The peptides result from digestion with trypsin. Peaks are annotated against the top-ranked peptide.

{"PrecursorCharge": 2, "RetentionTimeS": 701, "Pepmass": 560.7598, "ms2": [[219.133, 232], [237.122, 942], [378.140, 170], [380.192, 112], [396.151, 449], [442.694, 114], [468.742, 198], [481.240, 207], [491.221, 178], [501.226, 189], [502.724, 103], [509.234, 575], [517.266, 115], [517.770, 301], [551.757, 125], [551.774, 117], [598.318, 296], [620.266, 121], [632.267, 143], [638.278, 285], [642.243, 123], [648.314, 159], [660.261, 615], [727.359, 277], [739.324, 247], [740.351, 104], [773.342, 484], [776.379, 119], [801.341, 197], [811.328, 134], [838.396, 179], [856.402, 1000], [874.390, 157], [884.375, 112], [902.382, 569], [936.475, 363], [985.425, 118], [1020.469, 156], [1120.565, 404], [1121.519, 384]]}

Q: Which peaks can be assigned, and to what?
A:
| m/z | ion |
|---|---|
| 219.133 | y2 +TV |
| 598.318 | y5 +HIE |
| 727.359 | y6 +E |
| 856.402 | y7 +E |
| 660.261 | b5 |
| 773.342 | b6 +I |
| 902.382 | b7 +E |
| 838.396 | y7-H2O |
| 501.226 | y8-H2O++ |
| 884.375 | b7-H2O |
| 442.694 | b7-H2O++ |
| 985.425 | b8-H2O |
| 237.122 | a2 |
| 632.267 | a5 |
| 874.390 | a7 |
| 551.757 | prec-H2O++ |
| 378.140 | internal EEH-H2O |
| 380.192 | internal EHI |
| 396.151 | internal EEH |
| 481.240 | internal HIET |
| 509.234 | internal EEHI |

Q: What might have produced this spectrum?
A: TYEEHIETV 99%

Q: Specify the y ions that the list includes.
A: y2, y5, y6 and y7.

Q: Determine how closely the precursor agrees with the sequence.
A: That is an error of -3.0 ppm, since the calculated m/z is 560.7615.

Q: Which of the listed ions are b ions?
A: b5, b6 and b7.